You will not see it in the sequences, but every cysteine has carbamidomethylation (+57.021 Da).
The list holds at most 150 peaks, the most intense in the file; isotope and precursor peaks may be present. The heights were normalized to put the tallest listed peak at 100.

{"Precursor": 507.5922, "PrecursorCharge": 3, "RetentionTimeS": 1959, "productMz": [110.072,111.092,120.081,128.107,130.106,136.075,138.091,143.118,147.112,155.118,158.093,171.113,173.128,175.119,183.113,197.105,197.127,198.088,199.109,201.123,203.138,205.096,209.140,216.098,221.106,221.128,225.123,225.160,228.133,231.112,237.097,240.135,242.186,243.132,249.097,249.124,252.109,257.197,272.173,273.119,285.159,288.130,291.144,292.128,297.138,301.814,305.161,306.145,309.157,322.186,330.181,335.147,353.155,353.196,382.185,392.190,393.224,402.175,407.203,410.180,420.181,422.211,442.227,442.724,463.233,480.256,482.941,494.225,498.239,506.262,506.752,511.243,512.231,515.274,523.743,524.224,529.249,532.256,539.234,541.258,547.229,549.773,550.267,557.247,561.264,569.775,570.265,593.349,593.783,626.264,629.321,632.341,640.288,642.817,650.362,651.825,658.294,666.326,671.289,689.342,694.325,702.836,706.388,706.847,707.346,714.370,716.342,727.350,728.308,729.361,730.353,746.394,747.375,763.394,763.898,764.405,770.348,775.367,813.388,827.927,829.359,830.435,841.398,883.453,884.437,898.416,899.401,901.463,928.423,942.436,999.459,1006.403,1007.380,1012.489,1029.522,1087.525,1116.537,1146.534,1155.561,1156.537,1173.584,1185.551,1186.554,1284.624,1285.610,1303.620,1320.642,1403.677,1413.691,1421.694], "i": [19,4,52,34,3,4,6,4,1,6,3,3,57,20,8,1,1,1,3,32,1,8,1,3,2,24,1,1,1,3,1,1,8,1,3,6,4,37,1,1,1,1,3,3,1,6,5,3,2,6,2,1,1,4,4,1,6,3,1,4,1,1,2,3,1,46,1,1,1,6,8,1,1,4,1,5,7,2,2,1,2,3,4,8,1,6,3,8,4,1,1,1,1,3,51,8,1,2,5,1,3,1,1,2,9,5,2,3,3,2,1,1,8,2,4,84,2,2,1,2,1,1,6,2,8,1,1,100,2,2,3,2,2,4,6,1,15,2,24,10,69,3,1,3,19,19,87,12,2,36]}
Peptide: VTFGSQHNGISAFR
Chance of being right: 99%
Runners-up: none
Modified residues: none
Theoretical neutral mass: 1519.7532 Da
Explained intensity: 71%
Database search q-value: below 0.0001
Species: Sordaria macrospora
Precursor neutral mass: 1519.755 Da
Order not fixed by the main ion series: G4-S5
Fragment annotation:
- imm(H), 110.072
- imm(F), 120.081
- internal GI-CO, 143.118
- y1-NH3, 158.093
- internal GI, 171.113
- a2, 173.128
- y1, 175.119
- b2-H2O, 183.113
- internal SQ-H2O, 198.088
- b2, 201.123
- internal FG, 205.096
- internal SQ, 216.098
- internal TF-CO, 221.128
- internal TF-H2O, 231.112
- internal TF, 249.124
- internal HN, 252.109
- internal GSQ, 273.119
- internal FGS, 292.128
- y2-NH3, 305.161
- internal TFG, 306.145
- y2, 322.186
- b3-H2O, 330.181
- internal SQH-H2O, 335.147
- internal SQH, 353.155
- y3, 393.224
- internal GSQH, 410.180
- internal HNGI, 422.211
- y8-H2O++, 442.227
- y8-NH3++, 442.724
- y4-NH3, 463.233
- y4, 480.256
- y10-H2O++, 549.773
- y10-NH3++, 550.267
- y6, 650.362
- y12-H2O++, 651.825
- y13-NH3++, 702.836
- y7-H2O, 746.394
- y7-NH3, 747.375
- y7, 764.405
- y8-H2O, 883.453
- y8-NH3, 884.437
- y8, 901.463
- b9, 928.423
- y9-NH3, 1012.489
- y9, 1029.522
- y11-H2O, 1155.561
- y11, 1173.584
- y12-NH3, 1303.620
- y12, 1320.642
- y13-H2O, 1403.677
- y13, 1421.694

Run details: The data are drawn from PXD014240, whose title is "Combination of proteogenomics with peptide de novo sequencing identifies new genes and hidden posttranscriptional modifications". The analysed material came from Sordaria macrospora. Sample details: strain: R19027 (wild type); genotype: wild type; genome: PRJNA391581; material: mycelium; time: 7 days; medium: BMM liquid medium; method: trypsin digestion, pH 8. Enzyme used for proteolysis: trypsin.